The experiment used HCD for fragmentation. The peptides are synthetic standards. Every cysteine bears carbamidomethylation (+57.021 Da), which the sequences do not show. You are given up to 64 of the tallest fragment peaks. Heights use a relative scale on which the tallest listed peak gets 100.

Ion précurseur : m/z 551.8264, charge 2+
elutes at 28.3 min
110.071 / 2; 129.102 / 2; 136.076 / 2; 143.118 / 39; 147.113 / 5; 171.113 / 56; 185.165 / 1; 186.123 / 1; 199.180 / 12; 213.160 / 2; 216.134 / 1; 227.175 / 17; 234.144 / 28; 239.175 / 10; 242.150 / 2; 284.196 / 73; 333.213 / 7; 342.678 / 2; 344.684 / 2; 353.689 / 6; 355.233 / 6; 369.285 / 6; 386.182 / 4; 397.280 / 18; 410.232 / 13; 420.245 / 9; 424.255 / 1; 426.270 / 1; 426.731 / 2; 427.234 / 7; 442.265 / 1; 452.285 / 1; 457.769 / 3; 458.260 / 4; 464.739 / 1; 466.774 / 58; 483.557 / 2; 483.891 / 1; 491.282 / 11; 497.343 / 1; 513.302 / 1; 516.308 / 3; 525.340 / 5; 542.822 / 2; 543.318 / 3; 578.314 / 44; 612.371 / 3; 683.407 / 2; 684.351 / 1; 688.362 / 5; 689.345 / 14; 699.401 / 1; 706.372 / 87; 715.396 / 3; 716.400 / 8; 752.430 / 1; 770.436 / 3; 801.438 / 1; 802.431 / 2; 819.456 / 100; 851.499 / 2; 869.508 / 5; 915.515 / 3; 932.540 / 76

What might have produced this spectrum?
* AVILQSASVSK	0.99

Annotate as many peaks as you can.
{"y8": 819.456, "y7": 706.372, "y9": 932.540, "b3": 284.196, "y9++": 466.774, "b2": 171.113, "y6": 578.314, "a2": 143.118, "y2": 234.144, "b4": 397.280, "IL internal": 227.175, "y7-NH3": 689.345, "y8++": 410.232, "IL-CO internal": 199.180, "y5": 491.282, "y4": 420.245, "y3": 333.213, "a4": 369.285, "ILQ internal": 355.233, "y7++": 353.689, "y7-H2O": 688.362, "b5": 525.340, "b9": 869.508, "y1": 147.113, "y9-NH3++": 458.260, "y9-H2O++": 457.769, "b6": 612.371, "b8": 770.436, "y9-NH3": 915.515, "parent-NH3++": 543.318, "y10++": 516.308, "parent-H2O++": 542.822, "b9-H2O": 851.499, "y1-H2O": 129.102, "y8-NH3": 802.431, "LQ internal": 242.150, "VI internal": 213.160, "y7-H2O++": 344.684, "b7": 683.407, "VI-CO internal": 185.165, "y2-H2O": 216.134, "b8-H2O": 752.430, "a5": 497.343, "y8-H2O": 801.438, "ILQS internal": 442.265}

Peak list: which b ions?
b2, b3, b4, b5, b6, b7, b8 and b9.

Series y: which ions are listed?
y1, y2, y3, y4, y5, y6, y7, y8, y9 and y10.

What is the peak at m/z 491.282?
Ion y5 is the peak at m/z 491.282: the last 5 residues (ASVSK), charge 1+.